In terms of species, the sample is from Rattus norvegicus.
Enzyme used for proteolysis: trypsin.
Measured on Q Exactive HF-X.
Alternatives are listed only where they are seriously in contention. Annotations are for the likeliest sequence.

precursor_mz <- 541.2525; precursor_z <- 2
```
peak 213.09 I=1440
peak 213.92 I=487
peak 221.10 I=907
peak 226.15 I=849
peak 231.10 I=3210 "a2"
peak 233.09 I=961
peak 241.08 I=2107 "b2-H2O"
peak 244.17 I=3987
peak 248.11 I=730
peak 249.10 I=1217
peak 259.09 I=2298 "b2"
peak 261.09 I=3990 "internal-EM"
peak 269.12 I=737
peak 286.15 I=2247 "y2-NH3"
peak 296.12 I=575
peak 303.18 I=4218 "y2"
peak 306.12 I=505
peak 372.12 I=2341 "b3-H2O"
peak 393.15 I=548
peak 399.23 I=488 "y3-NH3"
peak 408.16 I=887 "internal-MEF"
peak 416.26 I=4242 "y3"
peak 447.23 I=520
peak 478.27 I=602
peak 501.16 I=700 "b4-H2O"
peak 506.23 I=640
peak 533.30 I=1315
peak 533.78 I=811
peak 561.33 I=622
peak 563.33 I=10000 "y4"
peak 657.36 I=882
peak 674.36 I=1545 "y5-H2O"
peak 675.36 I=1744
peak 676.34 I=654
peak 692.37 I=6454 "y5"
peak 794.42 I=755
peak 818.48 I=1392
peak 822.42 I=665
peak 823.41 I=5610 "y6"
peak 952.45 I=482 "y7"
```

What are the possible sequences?
EEMEFIQR
Conf.: very high

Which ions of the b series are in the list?
b2.